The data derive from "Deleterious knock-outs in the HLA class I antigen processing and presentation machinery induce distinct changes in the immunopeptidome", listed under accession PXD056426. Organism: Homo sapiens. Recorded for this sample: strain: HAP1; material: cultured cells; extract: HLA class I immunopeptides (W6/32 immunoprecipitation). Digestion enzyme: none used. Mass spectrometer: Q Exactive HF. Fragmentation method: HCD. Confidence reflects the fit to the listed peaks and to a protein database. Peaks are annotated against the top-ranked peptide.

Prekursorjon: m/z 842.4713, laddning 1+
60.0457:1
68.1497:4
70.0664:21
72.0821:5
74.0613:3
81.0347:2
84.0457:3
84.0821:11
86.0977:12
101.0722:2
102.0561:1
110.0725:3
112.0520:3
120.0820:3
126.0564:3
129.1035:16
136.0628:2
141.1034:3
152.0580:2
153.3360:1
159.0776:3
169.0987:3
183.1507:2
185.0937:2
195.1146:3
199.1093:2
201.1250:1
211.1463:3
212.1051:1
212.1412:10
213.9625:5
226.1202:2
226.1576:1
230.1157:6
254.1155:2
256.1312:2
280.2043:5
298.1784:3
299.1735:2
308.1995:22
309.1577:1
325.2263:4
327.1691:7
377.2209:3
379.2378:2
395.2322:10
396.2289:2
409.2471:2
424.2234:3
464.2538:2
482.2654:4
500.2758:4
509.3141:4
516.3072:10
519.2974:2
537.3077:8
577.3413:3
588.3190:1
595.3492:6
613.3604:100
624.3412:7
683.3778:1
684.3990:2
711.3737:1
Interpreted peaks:
516.3072 y5
613.3604 y6 +P
684.3990 y7 +A
159.0776 b2 +TG
230.1157 b3 +A
327.1691 b4 +P
424.2234 b5 +P
537.3077 b6 +L
624.3412 b7 +S
711.3737 b8 +S
201.1250 y2-H2O
595.3492 y6-H2O
309.1577 b4-H2O
519.2974 b6-H2O
74.0613 a1
299.1735 a4
396.2289 a5
509.3141 a6
683.3778 a8
141.1034 int. AP-CO
169.0987 int. AP
183.1507 int. PL-CO
195.1146 int. PP
211.1463 int. PL
226.1202 int. GAP
298.1784 int. PLS
308.1995 int. PPL
379.2378 int. APPL
395.2322 int. PPLS
482.2654 int. PPLSS
60.0457 imm S
70.0664 imm P
86.0977 imm L/I
Putative IDs:
  TGAPPLSSL 95%
Modified residues: none
Elemental formula: C37H63N9O13
Error: +11.3 ppm
Share of listed intensity explained: 71%
Backbone bonds with an ion: 7 of 8
Neutral mass: 841.464 Da